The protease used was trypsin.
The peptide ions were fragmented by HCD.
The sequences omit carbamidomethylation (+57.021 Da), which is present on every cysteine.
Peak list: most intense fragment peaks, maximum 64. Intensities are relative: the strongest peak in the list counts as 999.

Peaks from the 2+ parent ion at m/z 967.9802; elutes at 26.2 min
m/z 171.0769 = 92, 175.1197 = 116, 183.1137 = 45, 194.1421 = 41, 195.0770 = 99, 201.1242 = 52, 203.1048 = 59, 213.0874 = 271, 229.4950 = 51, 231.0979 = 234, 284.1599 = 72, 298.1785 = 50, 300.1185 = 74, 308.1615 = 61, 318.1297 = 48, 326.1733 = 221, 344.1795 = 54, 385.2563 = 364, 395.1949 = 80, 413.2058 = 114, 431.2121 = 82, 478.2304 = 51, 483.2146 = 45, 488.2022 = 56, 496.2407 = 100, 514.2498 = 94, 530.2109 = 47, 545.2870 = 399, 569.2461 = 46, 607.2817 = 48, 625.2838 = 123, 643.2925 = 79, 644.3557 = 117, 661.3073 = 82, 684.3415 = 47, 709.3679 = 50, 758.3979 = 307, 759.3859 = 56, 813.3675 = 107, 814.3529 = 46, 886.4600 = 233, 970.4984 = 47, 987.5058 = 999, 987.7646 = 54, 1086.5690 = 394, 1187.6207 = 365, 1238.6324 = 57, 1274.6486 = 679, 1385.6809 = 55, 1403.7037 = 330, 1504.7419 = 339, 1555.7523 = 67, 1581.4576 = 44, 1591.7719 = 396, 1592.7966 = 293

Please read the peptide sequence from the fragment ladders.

The precursor ion (m/z 967.9802, charge 2+) has a neutral mass of 1933.946 Da.

y series read C-terminus first; origin at water plus a proton (19.018):
y1 175.1197: +156.1019 = R
y3 385.2563: +210.1366 = tentatively L/I + P, order unknown
y4 545.2870: +160.0307 = C(+57.02)
y5 644.3557: +99.0687 = V
y6 758.3979: +114.0422 = N
y7 886.4600: +128.0621 = Q
y8 987.5058: +101.0458 = T
y9 1086.5690: +99.0632 = V
y10 1187.6207: +101.0517 = T
y11 1274.6486: +87.0279 = S
y12 1403.7037: +129.0551 = E
y13 1504.7419: +101.0382 = T
y14 1591.7719: +87.0300 = S
Delta mass, final y ion to intact peptide (MH+): 343.18 = a stretch of undetermined residues

Series: b; read from: N-terminus; start: a proton (1.007):
b2 231.0979: +230.0906 = tentatively E + T, or M + V, order unknown
b3 344.1795: +113.0816 = L/I
b4 431.2121: +87.0326 = S
b6 661.3073: +230.0952 = tentatively E + T, or M + V, order unknown

These steps get as far as {230.0906}LSTESTVTQNVC{210.1366}R, leaving the gaps open. Leu and Ile weigh the same, so both are written L.

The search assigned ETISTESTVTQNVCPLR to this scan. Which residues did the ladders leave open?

- ET: calculated 230.090, observed 230.0906
- PL: calculated 210.137, observed 210.1366
Peptide mass: 1933.942 Da (calculated).

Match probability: 99%
Peak identities: 175.1197 = y1+, 385.2563 = y3+, 545.2870 = y4+, 644.3557 = y5+, 758.3979 = y6+, 886.4600 = y7+, 987.5058 = y8+, 1086.5690 = y9+, 1187.6207 = y10+, 1274.6486 = y11+, 1403.7037 = y12+, 1504.7419 = y13+, 1591.7719 = y14+, 231.0979 = b2+, 344.1795 = b3+, 431.2121 = b4+, 661.3073 = b6+, 1385.6809 = y12-H2O+, 213.0874 = b2-H2O+, 326.1733 = b3-H2O+, 413.2058 = b4-H2O+, 514.2498 = b5-H2O+, 643.2925 = b6-H2O+, 203.1048 = a2+, 183.1137 = int IS-H2O, 201.1242 = int IS, 300.1185 = int STE-H2O, 318.1297 = int STE